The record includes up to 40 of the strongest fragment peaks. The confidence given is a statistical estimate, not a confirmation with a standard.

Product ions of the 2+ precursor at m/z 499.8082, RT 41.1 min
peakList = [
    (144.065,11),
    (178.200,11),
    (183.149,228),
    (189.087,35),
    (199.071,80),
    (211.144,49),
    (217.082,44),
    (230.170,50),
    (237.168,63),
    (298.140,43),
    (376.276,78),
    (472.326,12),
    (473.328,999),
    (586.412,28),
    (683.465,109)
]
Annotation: y1 = 376.276 | y2 = 473.328 | y3 = 586.412 | y4 = 683.465 | b2 = 217.082 | b2-H2O = 199.071 | b3-H2O = 298.140 | a2 = 189.087 | PI-CO internal = 183.149 | PI internal = 211.144 | intact tag = 230.170
Top hit: DTVPIPK(tmt), near certain, 99%
Mods: a TMT 6/10/11-plex tag on K7
Calculated mass: 997.6011 Da
Intensity explained: 95%
Bonds covered: 5 of 6
Species: Mus musculus

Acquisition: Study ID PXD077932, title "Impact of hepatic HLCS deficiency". Derived from Mus musculus. Sample details: run type: fraction series; material: liver; genotype: Hlcs floxed; time: 24 h fasted; tmt mix: eGFP-injected control and iCre-injected Hlcs liver knockout; fraction: 21. The proteins were cleaved with trypsin. These are HCD spectra acquired on Orbitrap Fusion Lumos.